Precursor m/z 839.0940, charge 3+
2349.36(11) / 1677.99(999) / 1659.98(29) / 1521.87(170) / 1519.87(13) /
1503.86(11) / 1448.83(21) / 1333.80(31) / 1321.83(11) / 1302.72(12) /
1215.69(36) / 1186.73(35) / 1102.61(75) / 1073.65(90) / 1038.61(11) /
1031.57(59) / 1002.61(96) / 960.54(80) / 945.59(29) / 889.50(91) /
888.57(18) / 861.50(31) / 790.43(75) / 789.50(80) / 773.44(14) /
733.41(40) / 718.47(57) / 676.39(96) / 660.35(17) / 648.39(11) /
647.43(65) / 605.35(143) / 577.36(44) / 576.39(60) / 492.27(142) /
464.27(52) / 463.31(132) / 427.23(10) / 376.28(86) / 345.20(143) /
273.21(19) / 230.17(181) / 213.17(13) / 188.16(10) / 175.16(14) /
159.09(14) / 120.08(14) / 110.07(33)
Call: (tmt)-SSQQLWEVTEESLHSLQER
Confidence: 60%
Lower-ranked matches: (tmt)-QMSIISLASMNSDC(cam)STPSK(tmt), 10%
Observed mass: 2514.260 Da
Marked peaks, assuming the first: 660.35 b4, 773.44 b5 +L, 110.07 imm. H, 159.09 imm. W, 230.17 cleaved tag

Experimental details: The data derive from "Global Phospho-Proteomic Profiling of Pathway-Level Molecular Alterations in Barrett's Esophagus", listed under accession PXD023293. Sample species: Homo sapiens. Sample conditions: material: esophageal biopsy; multiplexed: Barrett's esophagus, paired adjacent normal and non-Barrett's control biopsies. Cleavage enzyme: trypsin. Instrument: Q Exactive HF-X. Where isotope peaks gave a fragment's charge, it was converted to its singly charged m/z.